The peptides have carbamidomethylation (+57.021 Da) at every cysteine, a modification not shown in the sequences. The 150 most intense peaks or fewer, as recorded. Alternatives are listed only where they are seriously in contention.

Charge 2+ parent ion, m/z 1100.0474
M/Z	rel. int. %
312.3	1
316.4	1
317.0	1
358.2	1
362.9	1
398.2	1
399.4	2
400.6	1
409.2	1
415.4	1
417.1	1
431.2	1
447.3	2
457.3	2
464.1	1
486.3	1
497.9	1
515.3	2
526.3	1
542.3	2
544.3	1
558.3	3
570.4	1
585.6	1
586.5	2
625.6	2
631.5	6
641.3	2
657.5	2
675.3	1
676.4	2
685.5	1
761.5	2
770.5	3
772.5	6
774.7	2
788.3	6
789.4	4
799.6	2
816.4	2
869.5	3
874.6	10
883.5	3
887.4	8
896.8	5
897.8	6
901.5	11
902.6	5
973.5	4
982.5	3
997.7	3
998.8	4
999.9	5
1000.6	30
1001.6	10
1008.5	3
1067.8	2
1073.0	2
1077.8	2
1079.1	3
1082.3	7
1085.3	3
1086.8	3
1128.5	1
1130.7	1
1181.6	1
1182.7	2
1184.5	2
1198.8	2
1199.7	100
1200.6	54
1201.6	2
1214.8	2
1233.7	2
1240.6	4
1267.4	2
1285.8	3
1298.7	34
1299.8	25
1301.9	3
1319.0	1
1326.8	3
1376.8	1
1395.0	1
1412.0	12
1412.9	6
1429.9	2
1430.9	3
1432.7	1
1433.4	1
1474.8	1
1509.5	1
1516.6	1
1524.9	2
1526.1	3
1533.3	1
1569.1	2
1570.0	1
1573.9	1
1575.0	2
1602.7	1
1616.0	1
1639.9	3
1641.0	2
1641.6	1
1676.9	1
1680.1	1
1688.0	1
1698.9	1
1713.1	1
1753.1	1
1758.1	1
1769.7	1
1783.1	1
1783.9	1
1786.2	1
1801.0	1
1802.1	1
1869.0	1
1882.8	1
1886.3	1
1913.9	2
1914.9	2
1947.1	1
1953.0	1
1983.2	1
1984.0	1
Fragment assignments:
y5 631.5
y7 874.6
y8 973.5
y10 1199.7
y11 1298.7
y12 1412.0
y13 1524.9
y14 1639.9
b4 447.3
b7 788.3
b8 901.5
b9 1000.6
y10-NH3 1182.7
b5-H2O 542.3
b7-H2O 770.5
b8-H2O 883.5
b9-H2O 982.5
b7 isotope 789.4
b8 isotope 902.6
b9 isotope 1001.6
y10 isotope 1200.6
y11 isotope 1299.8
y12 isotope 1412.9
y14 isotope 1641.0
Best candidate: MAEDIDLIVPEVNEPTFTR[+10.0083]
Assignment confidence: confident
Modifications: a heavy SILAC label on R19
Calculated monoisotopic mass: 2198.0805 Da
Error: -0.1 ppm
Backbone bonds with an ion: 9 of 18
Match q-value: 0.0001
Source protein: Aspartate-semialdehyde dehydrogenase (asd, A0A0H3KGC8)
Residues: 100-118
Protein's organism: Staphylococcus aureus
Neutral mass: 2198.080 Da

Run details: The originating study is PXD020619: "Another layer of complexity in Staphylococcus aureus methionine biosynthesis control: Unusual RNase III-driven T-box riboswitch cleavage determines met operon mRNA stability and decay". This one is from Staphylococcus aureus subsp. aureus str. Newman. Experimental condition: strain: Newman; material: cells; medium: chemically defined medium without methionine; treatment: methionine addition after methionine deprivation; dose: 10 mM methionine. Proteins were proteolysed with trypsin. Fragment tolerance: 0.5 m/z.